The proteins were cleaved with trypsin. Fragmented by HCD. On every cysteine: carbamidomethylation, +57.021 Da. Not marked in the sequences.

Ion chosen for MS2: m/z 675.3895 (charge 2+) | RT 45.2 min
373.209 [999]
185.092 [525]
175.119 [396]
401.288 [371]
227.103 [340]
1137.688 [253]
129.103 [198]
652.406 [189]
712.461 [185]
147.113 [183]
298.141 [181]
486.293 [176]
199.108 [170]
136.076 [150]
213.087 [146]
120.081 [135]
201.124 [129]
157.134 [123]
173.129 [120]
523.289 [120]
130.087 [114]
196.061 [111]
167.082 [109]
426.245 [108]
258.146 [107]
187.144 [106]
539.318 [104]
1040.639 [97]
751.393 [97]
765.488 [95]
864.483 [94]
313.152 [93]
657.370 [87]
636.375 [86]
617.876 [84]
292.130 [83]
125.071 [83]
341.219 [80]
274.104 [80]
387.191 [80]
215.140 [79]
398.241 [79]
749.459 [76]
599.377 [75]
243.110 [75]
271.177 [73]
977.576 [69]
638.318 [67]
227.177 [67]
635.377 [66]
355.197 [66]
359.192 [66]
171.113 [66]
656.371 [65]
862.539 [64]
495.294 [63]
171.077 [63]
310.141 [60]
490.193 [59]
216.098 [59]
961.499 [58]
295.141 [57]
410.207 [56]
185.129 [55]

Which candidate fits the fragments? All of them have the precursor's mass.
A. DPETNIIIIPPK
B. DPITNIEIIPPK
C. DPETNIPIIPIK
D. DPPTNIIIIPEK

D fits best. Totals of matched b and y ions: 5 for A, 5 for B, 4 for C and 14 for D.

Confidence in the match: 0.99
Identified fragments: [(147.113, "y1"), (373.209, "y3"), (486.293, "y4"), (599.377, "y5"), (712.461, "y6"), (1040.639, "y9"), (1137.688, "y10"), (617.876, "y11 2+"), (213.087, "b2"), (310.141, "b3"), (638.318, "b6"), (751.393, "b7"), (864.483, "b8"), (977.576, "b9"), (129.103, "y1-H2O"), (130.087, "y1-NH3"), (258.146, "y2-H2O"), (355.197, "y3-H2O"), (292.130, "b3-H2O"), (185.092, "a2"), (171.113, "internal PT-CO"), (199.108, "internal PT"), (216.098, "internal TN"), (227.103, "internal PE"), (227.177, "internal II"), (295.141, "internal PTN-H2O"), (313.152, "internal PTN"), (341.219, "internal NII"), (410.207, "internal PPTN"), (523.289, "internal PPTNI"), (539.318, "internal PTNII"), (636.375, "internal PPTNII"), (652.406, "internal PTNIII")]